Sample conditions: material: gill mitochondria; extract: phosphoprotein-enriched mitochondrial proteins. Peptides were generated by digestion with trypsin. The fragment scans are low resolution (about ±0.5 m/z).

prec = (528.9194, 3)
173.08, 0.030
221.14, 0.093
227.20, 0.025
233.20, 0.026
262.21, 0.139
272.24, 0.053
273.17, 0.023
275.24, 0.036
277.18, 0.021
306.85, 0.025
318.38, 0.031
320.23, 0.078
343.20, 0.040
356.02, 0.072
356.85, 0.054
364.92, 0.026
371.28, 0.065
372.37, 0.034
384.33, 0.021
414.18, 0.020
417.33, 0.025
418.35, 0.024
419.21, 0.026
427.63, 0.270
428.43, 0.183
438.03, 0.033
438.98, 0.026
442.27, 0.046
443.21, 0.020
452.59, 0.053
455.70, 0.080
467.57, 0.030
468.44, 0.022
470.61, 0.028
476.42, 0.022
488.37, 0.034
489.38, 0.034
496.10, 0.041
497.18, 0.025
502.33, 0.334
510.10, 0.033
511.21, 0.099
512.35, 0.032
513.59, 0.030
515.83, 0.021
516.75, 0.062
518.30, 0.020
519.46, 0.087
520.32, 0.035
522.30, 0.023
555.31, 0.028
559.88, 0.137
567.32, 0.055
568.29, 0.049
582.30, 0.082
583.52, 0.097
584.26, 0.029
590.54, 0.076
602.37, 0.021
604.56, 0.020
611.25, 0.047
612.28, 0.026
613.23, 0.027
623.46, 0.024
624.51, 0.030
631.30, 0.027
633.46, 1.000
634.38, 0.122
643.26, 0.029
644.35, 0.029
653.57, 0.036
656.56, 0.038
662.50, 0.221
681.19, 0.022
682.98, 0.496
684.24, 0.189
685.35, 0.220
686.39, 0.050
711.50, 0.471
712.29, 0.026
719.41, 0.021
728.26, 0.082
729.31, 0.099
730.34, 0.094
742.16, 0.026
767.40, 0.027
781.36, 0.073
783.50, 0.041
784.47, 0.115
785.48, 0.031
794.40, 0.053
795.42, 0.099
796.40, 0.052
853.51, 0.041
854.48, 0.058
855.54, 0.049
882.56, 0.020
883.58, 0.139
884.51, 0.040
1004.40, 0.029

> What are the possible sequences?
YGVFDVHYQVDSR
Probability correct: 99%
Other contenders: none

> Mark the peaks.
b2 221.14 | y2 262.21 | b3 320.23 | y4 476.42 | y8 2+ 502.33 | y9 2+ 559.88 | b5 582.30 | y10 2+ 633.46 | b11 2+ 662.50 | y11 2+ 682.98 | y12 2+ 711.50 | y6 767.40

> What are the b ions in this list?
b2, b3, b5 and b11.

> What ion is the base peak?
At m/z 633.46 the ion is y10 2+, which denotes the last 10 residues (FDVHYQVDSR), charge 2+.

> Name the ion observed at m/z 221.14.
Ion b2 is the peak at m/z 221.14: the first 2 residues (YG), charge 1+.

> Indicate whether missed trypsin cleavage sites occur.
No site was missed.